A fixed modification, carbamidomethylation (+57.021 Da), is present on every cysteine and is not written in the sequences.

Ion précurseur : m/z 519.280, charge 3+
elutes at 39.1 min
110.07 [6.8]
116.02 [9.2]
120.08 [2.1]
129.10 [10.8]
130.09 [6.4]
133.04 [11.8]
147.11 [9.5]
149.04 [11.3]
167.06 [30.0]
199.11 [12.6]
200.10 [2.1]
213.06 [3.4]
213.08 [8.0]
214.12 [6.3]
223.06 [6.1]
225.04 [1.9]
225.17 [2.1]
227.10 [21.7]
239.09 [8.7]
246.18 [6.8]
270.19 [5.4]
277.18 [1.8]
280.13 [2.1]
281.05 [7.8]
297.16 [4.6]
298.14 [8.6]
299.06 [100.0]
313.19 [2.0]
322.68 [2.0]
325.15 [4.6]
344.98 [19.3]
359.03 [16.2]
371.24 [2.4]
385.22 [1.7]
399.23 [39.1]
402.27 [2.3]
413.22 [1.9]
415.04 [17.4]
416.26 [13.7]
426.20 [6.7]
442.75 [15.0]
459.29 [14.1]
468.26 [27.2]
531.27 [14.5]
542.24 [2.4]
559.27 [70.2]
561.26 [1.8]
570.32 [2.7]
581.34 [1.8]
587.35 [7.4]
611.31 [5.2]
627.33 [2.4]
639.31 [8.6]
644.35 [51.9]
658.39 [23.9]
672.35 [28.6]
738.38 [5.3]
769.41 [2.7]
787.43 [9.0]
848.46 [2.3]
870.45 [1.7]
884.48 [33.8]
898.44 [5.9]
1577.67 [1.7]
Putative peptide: RIECIPEAQGGVVK
Estimated confidence: 99%
Modifications: only the fixed ones; Formula: C66H114N20O21S; Theoretical neutral mass: 1554.8188 Da; Protein: Maltase (DPMN_083432, A0A9D3Y8W0); Protein positions: 124-137; Species: Dreissena polymorpha; Residues whose order the peaks leave open: R1-I2, G11-V12
Peak labels: y1 147.11; y2 246.18; y4 402.27; y5 459.29; y6 587.35; y7 658.39; y8 787.43; y9 884.48; y9++ 442.75; b2 270.19; b3 399.23; b4 559.27; b4++ 280.13; b5 672.35; b7 898.44; y1-H2O 129.10; y1-NH3 130.09; y6-NH3 570.32; y8-H2O++ 385.22; b4-NH3 542.24; a3 371.24; a4 531.27; a5 644.35; a7 870.45; internal-GGV 214.12; internal-PEA 298.14; internal-GGVV 313.19; internal-PEAQ 426.20; imm(C(cam)) 133.04

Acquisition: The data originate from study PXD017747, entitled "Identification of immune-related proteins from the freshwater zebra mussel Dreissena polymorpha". This one is from Dreissena polymorpha. Digestion was done with trypsin. The experiment used Q Exactive HF as its mass spectrometer.